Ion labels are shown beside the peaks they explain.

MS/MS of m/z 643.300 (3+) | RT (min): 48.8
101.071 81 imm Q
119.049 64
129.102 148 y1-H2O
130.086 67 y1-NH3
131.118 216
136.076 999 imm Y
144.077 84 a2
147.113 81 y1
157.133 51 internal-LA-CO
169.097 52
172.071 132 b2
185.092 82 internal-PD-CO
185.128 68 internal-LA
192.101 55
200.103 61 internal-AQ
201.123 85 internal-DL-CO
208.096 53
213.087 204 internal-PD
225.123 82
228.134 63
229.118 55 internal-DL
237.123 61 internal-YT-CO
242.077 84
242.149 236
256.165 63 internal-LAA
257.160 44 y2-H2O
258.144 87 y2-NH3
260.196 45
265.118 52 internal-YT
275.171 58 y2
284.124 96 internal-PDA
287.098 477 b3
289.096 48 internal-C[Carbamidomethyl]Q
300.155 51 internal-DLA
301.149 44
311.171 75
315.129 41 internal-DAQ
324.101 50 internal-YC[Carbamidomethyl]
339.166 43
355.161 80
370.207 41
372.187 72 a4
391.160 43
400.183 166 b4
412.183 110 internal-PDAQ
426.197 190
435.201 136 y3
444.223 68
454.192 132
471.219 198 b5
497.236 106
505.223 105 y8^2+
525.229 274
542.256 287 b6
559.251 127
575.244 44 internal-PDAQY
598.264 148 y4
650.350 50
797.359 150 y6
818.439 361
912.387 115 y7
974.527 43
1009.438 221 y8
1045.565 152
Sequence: [Carbamidomethyl]-GGDLAAIYTPDAQYC[Carbamidomethyl]QK, 75%; something else, 25%

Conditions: Taxonomy: Mus musculus. Conditions of this sample: strain: CD1; material: plasma; extract: heparin-bound fraction; health: normal pancreas. Protease for the digest: trypsin. The instrument in this experiment was Q Exactive.